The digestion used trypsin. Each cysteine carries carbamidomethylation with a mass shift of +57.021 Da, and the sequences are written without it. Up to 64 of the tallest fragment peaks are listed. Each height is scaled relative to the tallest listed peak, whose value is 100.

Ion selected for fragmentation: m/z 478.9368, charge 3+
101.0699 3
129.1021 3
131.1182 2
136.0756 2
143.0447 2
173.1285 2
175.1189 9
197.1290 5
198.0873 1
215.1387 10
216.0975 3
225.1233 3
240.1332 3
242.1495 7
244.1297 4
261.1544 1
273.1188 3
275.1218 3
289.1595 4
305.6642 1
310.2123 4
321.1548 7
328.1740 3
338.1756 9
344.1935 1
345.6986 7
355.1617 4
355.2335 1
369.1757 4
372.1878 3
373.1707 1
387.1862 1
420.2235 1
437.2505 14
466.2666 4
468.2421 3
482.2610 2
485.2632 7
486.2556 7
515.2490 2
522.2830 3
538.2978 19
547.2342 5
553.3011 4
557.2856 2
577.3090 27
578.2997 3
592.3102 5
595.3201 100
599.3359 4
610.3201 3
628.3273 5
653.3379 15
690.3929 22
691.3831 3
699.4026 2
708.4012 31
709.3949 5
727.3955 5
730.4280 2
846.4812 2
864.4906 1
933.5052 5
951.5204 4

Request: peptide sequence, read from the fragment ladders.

A neutral mass of 1433.789 Da follows from the precursor at m/z 478.9368 with charge 3+.

y ladder as read from the C-terminus, with water plus a proton (19.018) as the base:
y1 175.1189: +156.1011 = R
y2 338.1756: +163.0567 = Y
y3 437.2505: +99.0749 = V
y4 538.2978: +101.0473 = T
y5 595.3201: +57.0223 = G
y6 708.4012: +113.0811 = L/I
y? 864.4906: +156.0894 = a gap that could be R, or G + V
y? 951.5204: +87.0298 = S
Spacing between the final y ion and MH+: 483.28 = an open gap

b series, read from the N-terminus, starting from a proton (1.007):
b? 628.3273: +627.3200 = an open gap
b? 727.3955: +99.0682 = V

Across the two ladders, b 628.3273 to the complement of y 864.4906: 57.01 = G

Putting the steps together: [gap 483.28]SGVLGTVYR. This is not a full sequence. L is written for L/I.

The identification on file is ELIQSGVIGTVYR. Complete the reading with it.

ELIQ weighs 483.269, for the gap of 483.28.
Its calculated mass is 1433.788 Da, and the precursor gives 1433.789.

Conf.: 0.99
Ion assignments: immonium Q = 101.0699, immonium Y = 136.0756, y1 = 175.1189, internal QS-18 = 198.0873, a2 = 215.1387, internal QS = 216.0975, b2-18 = 225.1233, internal IQ = 242.1495, internal SGV = 244.1297, internal QSG = 273.1188, y5-18^2 = 289.1595, y2-17 = 321.1548, y2 = 338.1756, y6-18^2 = 345.6986, internal LIQ = 355.2335, internal QSGV = 372.1878, y3-17 = 420.2235, y3 = 437.2505, b4-18 = 466.2666, y4 = 538.2978, b5-18 = 553.3011, y5-18 = 577.3090, y5-17 = 578.2997, y5 = 595.3201, b6-18 = 610.3201, b6 = 628.3273, y6-18 = 690.3929, y6-17 = 691.3831, a7 = 699.4026, y6 = 708.4012, b7-18 = 709.3949, b7 = 727.3955, y8-18 = 846.4812, y8 = 864.4906, y9-18 = 933.5052, y9 = 951.5204